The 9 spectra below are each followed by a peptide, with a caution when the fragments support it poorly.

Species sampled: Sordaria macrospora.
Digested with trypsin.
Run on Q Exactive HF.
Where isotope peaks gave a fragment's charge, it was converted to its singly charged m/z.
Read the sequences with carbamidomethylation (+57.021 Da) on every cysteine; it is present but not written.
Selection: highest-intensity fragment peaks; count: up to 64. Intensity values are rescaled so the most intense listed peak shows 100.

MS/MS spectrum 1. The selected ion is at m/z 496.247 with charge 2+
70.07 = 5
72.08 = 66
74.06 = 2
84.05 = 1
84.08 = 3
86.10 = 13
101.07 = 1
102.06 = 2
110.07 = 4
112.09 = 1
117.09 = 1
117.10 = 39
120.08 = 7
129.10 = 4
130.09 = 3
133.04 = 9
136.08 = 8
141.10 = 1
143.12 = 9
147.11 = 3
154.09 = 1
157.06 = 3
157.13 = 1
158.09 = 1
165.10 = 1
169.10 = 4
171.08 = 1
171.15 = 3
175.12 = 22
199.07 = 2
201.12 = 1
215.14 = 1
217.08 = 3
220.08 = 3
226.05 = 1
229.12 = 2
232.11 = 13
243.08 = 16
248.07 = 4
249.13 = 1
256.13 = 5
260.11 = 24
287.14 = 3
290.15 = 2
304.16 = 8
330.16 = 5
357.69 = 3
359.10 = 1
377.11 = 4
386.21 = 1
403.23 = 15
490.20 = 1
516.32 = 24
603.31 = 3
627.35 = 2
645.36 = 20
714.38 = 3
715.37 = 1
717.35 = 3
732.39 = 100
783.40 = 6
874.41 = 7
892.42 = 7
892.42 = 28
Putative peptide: VCSELVER
Assignment confidence: 0.99
Calculated mass: 990.4804 Da
Protein's organism: Sordaria macrospora
Stretches of unproven order: none
Ion assignments: V immonium (72.08), E-H2O immonium (84.05), L/I immonium (86.10), E immonium (102.06), R-NH3 immonium (112.09), C(cam) immonium (133.04), y1-NH3 (158.09), y1 (175.12), int. SE-H2O (199.07), int. VE-CO (201.12), int. SE (217.08), int. CS-CO (220.08), int. VE (229.12), a2 (232.11), int. CS (248.07), b2 (260.11), y2-NH3 (287.14), y2 (304.16), int. SEL (330.16), y6-H2O++ (357.69), int. CSE-H2O (359.10), int. CSE (377.11), y3-NH3 (386.21), y3 (403.23), int. CSEL (490.20), y4 (516.32), y5-H2O (627.35), y5 (645.36), y6-H2O (714.38), y6-NH3 (715.37), y6 (732.39), y7-H2O (874.41), y7 (892.42)

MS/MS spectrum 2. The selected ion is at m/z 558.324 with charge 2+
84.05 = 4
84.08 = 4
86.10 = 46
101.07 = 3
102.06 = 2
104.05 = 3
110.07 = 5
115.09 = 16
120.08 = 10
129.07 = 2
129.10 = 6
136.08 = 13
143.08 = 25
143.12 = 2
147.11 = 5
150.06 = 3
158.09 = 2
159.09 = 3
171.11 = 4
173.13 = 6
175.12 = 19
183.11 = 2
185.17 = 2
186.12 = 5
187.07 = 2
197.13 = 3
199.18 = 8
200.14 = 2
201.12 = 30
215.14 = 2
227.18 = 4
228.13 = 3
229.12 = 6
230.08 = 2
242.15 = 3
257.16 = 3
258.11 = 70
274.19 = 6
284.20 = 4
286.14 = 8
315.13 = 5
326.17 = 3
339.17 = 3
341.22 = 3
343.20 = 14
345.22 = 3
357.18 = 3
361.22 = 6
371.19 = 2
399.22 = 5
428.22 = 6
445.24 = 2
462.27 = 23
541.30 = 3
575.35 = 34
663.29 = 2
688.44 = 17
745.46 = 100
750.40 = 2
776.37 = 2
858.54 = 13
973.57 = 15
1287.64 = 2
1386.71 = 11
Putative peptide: AADIGLITSVR
Assignment confidence: 0.99
Calculated mass: 1114.6346 Da
Protein's organism: Sordaria macrospora
Stretches of unproven order: none
Ion assignments: L/I immonium (86.10), a2 (115.09), b2 (143.08), int. IG-CO (143.12), y1-NH3 (158.09), int. IG (171.11), y1 (175.12), int. AD (187.07), int. IT-H2O (197.13), int. LI-CO (199.18), int. DI-CO (201.12), int. IT (215.14), int. LI (227.18), int. DI (229.12), y2-NH3 (257.16), b3 (258.11), y2 (274.19), int. IGL (284.20), int. DIG (286.14), a4 (343.20), int. ADIG (357.18), y3 (361.22), b4 (371.19), b5 (428.22), y4-NH3 (445.24), y4 (462.27), b6 (541.30), y5 (575.35), y6 (688.44), y7 (745.46), y8 (858.54), y9 (973.57)

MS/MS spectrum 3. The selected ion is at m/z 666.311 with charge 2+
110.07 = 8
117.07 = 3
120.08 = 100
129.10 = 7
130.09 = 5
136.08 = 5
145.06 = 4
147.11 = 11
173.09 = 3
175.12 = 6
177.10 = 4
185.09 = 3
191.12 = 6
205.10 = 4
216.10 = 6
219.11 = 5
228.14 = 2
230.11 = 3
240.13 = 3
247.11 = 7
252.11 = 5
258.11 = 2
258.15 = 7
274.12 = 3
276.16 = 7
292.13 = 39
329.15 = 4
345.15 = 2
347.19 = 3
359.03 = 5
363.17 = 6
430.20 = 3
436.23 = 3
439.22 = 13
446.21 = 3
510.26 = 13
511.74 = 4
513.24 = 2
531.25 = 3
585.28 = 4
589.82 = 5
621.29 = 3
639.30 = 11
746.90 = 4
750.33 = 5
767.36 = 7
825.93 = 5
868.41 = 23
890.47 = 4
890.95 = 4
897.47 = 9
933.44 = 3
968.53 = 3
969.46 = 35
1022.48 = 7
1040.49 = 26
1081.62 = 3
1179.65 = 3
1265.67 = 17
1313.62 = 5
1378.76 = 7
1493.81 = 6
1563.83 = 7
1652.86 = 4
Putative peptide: SGFATTQEAYEK
Assignment confidence: 0.99
Calculated mass: 1330.6041 Da
Protein's organism: Sordaria macrospora
Stretches of unproven order: S1-G2
Ion assignments: a2 (117.07), F immonium (120.08), y1-H2O (129.10), y1-NH3 (130.09), Y immonium (136.08), b2 (145.06), y1 (147.11), int. AT (173.09), int. GF-CO (177.10), int. FA-CO (191.12), int. GF (205.10), int. FA (219.11), int. TQ (230.11), int. QE (258.11), y2-H2O (258.15), b3-H2O (274.12), y2 (276.16), b3 (292.13), int. QEA (329.15), b4-H2O (345.15), b4 (363.17), int. TQEA (430.20), y3 (439.22), b5-H2O (446.21), y4 (510.26), y9-H2O++ (511.74), y10-H2O++ (585.28), y5-H2O (621.29), y5 (639.30), y6-NH3 (750.33), y6 (767.36), y7 (868.41), y8 (969.46), y9-H2O (1022.48), y9 (1040.49)

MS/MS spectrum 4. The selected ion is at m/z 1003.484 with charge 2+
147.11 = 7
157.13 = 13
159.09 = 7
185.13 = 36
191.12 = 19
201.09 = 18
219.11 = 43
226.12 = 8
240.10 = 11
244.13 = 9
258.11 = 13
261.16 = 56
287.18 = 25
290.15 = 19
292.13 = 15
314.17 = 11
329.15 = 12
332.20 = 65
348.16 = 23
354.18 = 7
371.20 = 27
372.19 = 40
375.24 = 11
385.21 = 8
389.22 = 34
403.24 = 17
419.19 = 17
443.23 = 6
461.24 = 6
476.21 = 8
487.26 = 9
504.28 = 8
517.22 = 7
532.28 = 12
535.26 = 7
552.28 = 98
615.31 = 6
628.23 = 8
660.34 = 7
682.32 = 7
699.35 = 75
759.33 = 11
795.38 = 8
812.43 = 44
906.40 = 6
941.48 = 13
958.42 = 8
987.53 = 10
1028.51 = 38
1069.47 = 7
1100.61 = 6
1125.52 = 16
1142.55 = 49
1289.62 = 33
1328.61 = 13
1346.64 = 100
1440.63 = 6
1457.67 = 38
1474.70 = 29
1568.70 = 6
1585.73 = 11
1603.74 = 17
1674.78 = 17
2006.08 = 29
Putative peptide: LAFAEQGFNSELFYQNK
Assignment confidence: 0.99
Calculated mass: 2004.9581 Da
Protein's organism: Sordaria macrospora
Stretches of unproven order: L1-A2
Ion assignments: y1 (147.11), a2 (157.13), b2 (185.13), int. AF-CO (191.12), int. AE (201.09), int. AF (219.11), int. EQ-H2O (240.10), y2-NH3 (244.13), int. EQ (258.11), y2 (261.16), int. AFA (290.15), int. YQ (292.13), int. AEQ (329.15), b3 (332.20), int. FAE (348.16), y3-H2O (371.20), y3-NH3 (372.19), a4 (375.24), y3 (389.22), b4 (403.24), int. AFAE (419.19), int. FAEQ (476.21), a5 (504.28), b5 (532.28), y4-NH3 (535.26), y4 (552.28), b6 (660.34), y5-NH3 (682.32), y5 (699.35), y6 (812.43), y7 (941.48), y8 (1028.51), y9-NH3 (1125.52), y9 (1142.55), y10 (1289.62), y11 (1346.64), y12-NH3 (1457.67), y12 (1474.70), y13-H2O (1585.73), y13 (1603.74), y14 (1674.78)

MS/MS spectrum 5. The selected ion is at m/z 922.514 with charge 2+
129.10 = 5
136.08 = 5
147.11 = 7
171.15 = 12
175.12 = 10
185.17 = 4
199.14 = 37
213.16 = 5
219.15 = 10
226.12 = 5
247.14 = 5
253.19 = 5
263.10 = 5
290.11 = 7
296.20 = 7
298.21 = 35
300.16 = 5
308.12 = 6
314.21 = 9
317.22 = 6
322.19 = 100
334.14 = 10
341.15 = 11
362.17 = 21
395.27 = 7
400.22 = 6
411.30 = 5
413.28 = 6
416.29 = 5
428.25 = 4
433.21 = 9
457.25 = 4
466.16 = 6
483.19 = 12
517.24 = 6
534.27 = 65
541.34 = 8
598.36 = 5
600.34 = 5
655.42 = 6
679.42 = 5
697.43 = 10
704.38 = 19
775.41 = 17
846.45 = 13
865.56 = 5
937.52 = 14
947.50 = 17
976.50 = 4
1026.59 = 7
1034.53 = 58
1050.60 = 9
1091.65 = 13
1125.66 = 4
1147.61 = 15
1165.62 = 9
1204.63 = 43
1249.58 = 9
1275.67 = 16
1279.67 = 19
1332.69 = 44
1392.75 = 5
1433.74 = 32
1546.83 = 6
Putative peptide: VVVLTGAGISTAAGIPDFR
Assignment confidence: 0.99
Calculated mass: 1843.0203 Da
Protein's organism: Sordaria macrospora
Stretches of unproven order: G14-I15, P16-D17
Ion assignments: a2 (171.15), y1 (175.12), int. VL-CO (185.17), b2 (199.14), int. VL (213.16), int. DF (263.10), b3 (298.21), y2 (322.19), b4 (411.30), int. VVLT (413.28), y4-NH3 (517.24), y4 (534.27), b8-H2O (679.42), b8 (697.43), y6 (704.38), y7 (775.41), y8 (846.45), y9 (947.50), y10 (1034.53), y11 (1147.61), y12 (1204.63), y13 (1275.67), y14 (1332.69), y15 (1433.74), y16 (1546.83)

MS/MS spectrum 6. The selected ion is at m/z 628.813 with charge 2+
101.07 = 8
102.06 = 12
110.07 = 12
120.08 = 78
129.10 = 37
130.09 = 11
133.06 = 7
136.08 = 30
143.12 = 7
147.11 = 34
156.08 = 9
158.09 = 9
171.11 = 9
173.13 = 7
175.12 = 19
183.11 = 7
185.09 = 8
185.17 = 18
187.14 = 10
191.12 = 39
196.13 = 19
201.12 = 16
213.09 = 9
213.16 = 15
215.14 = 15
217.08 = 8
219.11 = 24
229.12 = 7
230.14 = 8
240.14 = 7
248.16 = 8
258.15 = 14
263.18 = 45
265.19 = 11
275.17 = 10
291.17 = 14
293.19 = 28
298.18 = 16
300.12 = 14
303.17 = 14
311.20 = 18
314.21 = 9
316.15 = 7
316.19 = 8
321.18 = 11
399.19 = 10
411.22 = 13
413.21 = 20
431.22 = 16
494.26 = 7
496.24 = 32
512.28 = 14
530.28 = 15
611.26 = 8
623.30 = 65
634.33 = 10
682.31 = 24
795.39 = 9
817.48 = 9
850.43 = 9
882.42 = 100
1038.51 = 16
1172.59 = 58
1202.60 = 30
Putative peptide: FASTNIPDYTK
Assignment confidence: 0.99
Calculated mass: 1255.6085 Da
Protein's organism: Sordaria macrospora
Stretches of unproven order: F1-A2, S3-T4, N5-I6, P7-D8
Ion assignments: F immonium (120.08), y1-H2O (129.10), y1-NH3 (130.09), Y immonium (136.08), y1 (147.11), a2 (191.12), b2 (219.11), y2 (248.16), y3 (411.22), y5 (623.30), y7 (850.43), y9 (1038.51)

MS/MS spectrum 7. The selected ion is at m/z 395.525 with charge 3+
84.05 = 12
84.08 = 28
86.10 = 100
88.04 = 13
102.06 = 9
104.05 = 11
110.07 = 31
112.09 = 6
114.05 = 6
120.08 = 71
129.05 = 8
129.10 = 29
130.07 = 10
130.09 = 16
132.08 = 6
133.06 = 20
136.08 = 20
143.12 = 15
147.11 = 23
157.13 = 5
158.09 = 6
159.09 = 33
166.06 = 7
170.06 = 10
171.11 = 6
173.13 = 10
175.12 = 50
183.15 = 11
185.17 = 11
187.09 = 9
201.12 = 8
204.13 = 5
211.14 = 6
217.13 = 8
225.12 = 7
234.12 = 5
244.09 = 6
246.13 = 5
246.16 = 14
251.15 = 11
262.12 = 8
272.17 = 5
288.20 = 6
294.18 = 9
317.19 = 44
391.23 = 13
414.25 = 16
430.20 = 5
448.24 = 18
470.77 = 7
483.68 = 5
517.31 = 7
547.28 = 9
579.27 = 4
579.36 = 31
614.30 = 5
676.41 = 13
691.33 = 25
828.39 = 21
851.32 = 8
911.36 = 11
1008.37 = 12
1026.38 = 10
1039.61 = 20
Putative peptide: DQIHGWMAAR
Assignment confidence: 0.99
Calculated mass: 1183.5557 Da
Protein's organism: Sordaria macrospora
Stretches of unproven order: D1-Q2, G5-M7
Ion assignments: Q-NH3 immonium (84.05), L/I immonium (86.10), a1 (88.04), M immonium (104.05), H immonium (110.07), R-NH3 immonium (112.09), y1-NH3 (158.09), W immonium (159.09), y1 (175.12), b2 (244.09), y2 (246.16), y3 (317.19), y6 (691.33), y7 (828.39)

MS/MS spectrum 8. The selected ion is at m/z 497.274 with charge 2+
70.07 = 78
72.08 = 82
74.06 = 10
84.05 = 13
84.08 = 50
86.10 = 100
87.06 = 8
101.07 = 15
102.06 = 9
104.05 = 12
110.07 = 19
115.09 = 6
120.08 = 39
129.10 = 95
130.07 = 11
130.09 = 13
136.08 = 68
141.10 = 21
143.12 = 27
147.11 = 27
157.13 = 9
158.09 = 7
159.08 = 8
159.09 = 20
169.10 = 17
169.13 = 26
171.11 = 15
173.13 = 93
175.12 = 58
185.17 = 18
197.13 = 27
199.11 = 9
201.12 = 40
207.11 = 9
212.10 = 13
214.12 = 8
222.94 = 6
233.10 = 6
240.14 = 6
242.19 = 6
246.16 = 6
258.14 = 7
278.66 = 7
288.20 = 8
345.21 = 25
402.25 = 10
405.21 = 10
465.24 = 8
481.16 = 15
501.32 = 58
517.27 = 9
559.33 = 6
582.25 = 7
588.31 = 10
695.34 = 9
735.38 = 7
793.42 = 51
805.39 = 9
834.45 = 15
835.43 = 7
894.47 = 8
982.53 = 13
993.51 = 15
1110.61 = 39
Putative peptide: SIAYEAIAR
Assignment confidence: 0.70
Ion assignments: E-H2O immonium (84.05), L/I immonium (86.10), E immonium (102.06), Y immonium (136.08), y1-NH3 (158.09), a2 (173.13), y1 (175.12), b2 (201.12), y2 (246.16), y5 (559.33), y7 (793.42)

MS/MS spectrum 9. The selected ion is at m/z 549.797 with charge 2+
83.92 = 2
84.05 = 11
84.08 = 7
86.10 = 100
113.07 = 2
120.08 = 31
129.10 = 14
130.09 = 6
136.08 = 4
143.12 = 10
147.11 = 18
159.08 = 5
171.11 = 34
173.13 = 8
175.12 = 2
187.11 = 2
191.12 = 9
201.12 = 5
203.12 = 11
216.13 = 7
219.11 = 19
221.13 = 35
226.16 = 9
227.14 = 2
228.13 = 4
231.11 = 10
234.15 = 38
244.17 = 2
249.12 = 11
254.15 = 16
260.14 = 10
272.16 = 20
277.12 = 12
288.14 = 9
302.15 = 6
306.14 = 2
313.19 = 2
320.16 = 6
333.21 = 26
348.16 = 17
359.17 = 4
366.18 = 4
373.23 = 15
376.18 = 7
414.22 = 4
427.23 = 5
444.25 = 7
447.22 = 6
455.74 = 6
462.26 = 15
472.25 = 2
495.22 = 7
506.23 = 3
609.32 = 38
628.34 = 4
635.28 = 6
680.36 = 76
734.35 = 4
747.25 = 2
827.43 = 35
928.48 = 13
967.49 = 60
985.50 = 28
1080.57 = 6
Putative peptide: LGTFAFEVSK
Assignment confidence: 0.99
Calculated mass: 1097.5757 Da
Protein's organism: Sordaria macrospora
Stretches of unproven order: none
Ion assignments: E-H2O immonium (84.05), K-NH3 immonium (84.08), L/I immonium (86.10), F immonium (120.08), y1-H2O (129.10), y1-NH3 (130.09), a2 (143.12), y1 (147.11), int. GT (159.08), b2 (171.11), int. VS (187.11), int. FA-CO (191.12), y2-H2O (216.13), int. FA (219.11), int. TF-CO (221.13), int. TF-H2O (231.11), y2 (234.15), a3 (244.17), int. TF (249.12), b3-H2O (254.15), b3 (272.16), int. FE (277.12), int. GTF-H2O (288.14), int. TFA-H2O (302.15), int. GTF (306.14), int. TFA (320.16), y3 (333.21), int. AFE (348.16), int. FAF (366.18), y7++ (414.22), y4-H2O (444.25), int. AFEV (447.22), y8-H2O++ (455.74), y4 (462.26), b5-H2O (472.25), int. FAFE (495.22), y5 (609.32), y6 (680.36), y7 (827.43), y8 (928.48), y9-H2O (967.49), y9 (985.50)